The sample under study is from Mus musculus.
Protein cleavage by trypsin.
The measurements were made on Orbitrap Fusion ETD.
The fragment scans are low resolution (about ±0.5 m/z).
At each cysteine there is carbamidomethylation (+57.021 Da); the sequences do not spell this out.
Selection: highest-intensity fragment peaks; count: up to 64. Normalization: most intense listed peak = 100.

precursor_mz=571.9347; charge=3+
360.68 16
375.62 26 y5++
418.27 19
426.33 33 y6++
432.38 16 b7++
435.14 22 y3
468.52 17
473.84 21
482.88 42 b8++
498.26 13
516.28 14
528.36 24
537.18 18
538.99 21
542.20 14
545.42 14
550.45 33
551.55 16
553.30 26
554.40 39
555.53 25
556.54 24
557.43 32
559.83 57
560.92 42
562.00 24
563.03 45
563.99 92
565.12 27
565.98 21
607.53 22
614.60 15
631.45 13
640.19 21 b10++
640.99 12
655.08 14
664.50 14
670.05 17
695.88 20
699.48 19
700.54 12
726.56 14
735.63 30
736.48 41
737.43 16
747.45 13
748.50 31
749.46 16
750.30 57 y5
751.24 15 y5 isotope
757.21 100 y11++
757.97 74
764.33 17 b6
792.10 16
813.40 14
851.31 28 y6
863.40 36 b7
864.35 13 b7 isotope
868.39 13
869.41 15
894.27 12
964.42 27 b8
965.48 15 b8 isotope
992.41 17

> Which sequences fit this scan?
{"VTERYDVTWEEMR": "very strong, 99%"}

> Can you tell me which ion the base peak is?
m/z 757.21 is due to y11++, that is, the last 11 residues (ERYDVTWEEMR), charge 2+.